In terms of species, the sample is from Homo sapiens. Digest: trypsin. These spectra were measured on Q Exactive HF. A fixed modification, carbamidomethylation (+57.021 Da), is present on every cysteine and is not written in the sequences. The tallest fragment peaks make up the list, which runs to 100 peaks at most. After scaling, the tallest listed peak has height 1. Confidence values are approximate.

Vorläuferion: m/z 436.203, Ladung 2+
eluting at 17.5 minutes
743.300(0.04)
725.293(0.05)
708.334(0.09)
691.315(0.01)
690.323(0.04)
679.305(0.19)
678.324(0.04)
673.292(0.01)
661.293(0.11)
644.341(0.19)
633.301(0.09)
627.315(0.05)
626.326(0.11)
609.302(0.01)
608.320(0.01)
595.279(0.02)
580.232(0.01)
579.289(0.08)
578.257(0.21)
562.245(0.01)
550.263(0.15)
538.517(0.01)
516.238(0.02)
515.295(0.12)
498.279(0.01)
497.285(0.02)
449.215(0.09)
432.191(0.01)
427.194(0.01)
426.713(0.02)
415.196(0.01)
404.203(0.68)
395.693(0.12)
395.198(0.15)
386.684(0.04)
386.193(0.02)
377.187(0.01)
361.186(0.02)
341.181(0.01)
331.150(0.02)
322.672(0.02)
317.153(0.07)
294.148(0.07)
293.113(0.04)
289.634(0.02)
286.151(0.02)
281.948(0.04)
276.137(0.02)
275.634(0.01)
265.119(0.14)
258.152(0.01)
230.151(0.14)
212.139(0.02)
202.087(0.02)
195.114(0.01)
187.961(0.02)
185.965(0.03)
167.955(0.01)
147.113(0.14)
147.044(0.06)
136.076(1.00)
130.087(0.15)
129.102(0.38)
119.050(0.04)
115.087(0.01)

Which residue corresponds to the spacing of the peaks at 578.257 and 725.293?
Measured gap 147.036 versus residue mass 147.035: a match to methionine (M) with oxidation.

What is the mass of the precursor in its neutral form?
Subtract 1.00728 from the m/z and multiply the result by 2: 870.391 Da.

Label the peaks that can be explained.
147.113  y1
294.148  y2
743.300  y7
578.257  b6
289.634  b6²⁺
725.293  b7
129.102  y1-H2O
130.087  y1-NH3
230.151  y2-CH4SO
276.137  y2-H2O
679.305  y7-CH4SO
661.293  b7-CH4SO
550.263  a6
404.203  precursor-CH4SO²⁺
427.194  precursor-H2O²⁺

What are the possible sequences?
KMGSSSM[Oxidation]K
Confidence: strong
Close rivals: n/a